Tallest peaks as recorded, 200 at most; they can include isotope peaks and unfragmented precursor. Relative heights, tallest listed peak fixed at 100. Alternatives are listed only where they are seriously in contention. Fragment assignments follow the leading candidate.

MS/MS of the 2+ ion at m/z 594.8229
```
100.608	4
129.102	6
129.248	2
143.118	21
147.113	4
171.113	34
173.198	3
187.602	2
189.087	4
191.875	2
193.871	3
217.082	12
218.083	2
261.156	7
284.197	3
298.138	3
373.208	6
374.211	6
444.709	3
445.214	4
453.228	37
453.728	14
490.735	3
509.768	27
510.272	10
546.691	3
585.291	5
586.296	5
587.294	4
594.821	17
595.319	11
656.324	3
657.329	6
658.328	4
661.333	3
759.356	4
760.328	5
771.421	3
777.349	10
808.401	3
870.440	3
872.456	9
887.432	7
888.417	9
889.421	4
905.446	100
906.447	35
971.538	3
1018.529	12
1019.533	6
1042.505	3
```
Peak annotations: 147.113 -> y1 +K, 261.156 -> y2 +N, 661.333 -> y5 +RDE, 808.401 -> y6 +F, 905.446 -> y7 +P, 453.228 -> y7++, 1018.529 -> y8 +I, 509.768 -> y8++, 171.113 -> b2 +AV, 284.197 -> b3 +I, 129.102 -> y1-H2O, 887.432 -> y7-H2O, 888.417 -> y7-NH3, 444.709 -> y7-NH3++, 143.118 -> a2, 594.821 -> p++, 453.728 -> y7++ isotope, 510.272 -> y8++ isotope, 595.319 -> p++ isotope, 889.421 -> y7-NH3 isotope, 906.447 -> y7 isotope, 1019.533 -> y8 isotope
Top hit: AVIPFRDENK (confidence 0.99)
Modifications: none | Theoretical neutral mass: 1187.6299 Da | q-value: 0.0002 | Protein: Phosphoenolpyruvate carboxykinase (CPZ25_016515, A0A4V1GMD0) | Position in protein: 51-60 | Observed mass: 1187.631 Da | Stretches of unproven order: A1-V2, R6-E8

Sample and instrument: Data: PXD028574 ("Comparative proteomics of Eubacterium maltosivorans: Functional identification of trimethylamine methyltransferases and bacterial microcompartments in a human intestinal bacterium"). Species: Eubacterium maltosivorans. Conditions of this sample: material: cells; medium: basal medium with 2.5 g/L peptone and 2.5 g/L yeast extract; time: late exponential phase. Digestion protease: trypsin. MS/MS on Orbitrap Exploris 480, fragmentation by HCD.